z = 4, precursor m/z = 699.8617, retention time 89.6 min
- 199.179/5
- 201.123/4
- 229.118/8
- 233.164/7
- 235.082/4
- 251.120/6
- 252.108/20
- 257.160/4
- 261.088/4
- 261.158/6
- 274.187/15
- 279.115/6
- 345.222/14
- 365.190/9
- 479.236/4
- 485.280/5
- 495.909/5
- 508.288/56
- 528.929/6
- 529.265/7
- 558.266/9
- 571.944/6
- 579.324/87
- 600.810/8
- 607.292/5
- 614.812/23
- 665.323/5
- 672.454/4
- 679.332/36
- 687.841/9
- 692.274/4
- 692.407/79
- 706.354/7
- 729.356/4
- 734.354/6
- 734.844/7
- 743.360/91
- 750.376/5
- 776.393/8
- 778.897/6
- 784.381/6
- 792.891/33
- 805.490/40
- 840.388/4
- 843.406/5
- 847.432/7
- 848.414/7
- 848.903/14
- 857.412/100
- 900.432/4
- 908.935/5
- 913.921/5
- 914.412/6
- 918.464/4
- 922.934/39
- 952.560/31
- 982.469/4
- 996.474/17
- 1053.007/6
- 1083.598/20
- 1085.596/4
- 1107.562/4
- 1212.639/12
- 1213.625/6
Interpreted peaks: y2 at 274.187, y3 at 345.222, y4 at 508.288, y5 at 579.324, y6 at 692.407, y7 at 805.490, y8 at 952.560, y9 at 1083.598, y10 at 1212.639, b2 at 252.108, b3 at 365.190, b4 at 479.236, b5 at 607.292, b6 at 706.354, b8 at 900.432, b11++ at 558.266, b12++ at 614.812, b13++ at 679.332, b14++ at 743.360, b14+++ at 495.909, b15++ at 792.891, b15+++ at 528.929, b16++ at 857.412, b16+++ at 571.944, b17++ at 922.934, b18++ at 996.474, b19++ at 1053.007, y2-NH3 at 257.160, y13-NH3++ at 776.393, b2-NH3 at 235.082, b14-H2O++ at 734.354, b14-NH3++ at 734.844, b15-NH3++ at 784.381, b16-H2O++ at 848.414, b16-NH3++ at 848.903, b17-H2O++ at 913.921, b17-NH3++ at 914.412, internal VE-CO at 201.123, internal VE at 229.118, internal FL-CO at 233.164, internal MF-CO at 251.120, internal EM at 261.088, internal FL at 261.158, internal MF at 279.115, b15+++ isotope at 529.265
Candidate sequences: {"NHLNQVGHTGGLEQVEMFLLAYAVR": "very high"}
PTMs: none; Calculated monoisotopic mass: 2795.4177 Da; Precursor mass error: -0.0 ppm; Intensity explained: 90%; Cleavages seen: 19 of 24; Protein's organism: Homo sapiens; Precursor neutral mass: 2795.418 Da; Residues whose order the peaks leave open: N1-H2, G7-H8, T9-G11, V24-R25

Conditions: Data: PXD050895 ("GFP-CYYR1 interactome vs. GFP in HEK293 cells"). The origin of the sample is Homo sapiens. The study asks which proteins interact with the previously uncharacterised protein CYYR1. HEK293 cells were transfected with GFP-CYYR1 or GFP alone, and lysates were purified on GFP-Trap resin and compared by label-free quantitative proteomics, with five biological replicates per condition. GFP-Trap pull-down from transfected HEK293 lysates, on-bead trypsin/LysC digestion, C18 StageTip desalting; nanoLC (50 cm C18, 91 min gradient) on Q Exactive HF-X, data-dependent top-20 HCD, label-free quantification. Protease: trypsin. Tandem mass spectra were obtained on Q Exactive HF-X by means of HCD fragmentation.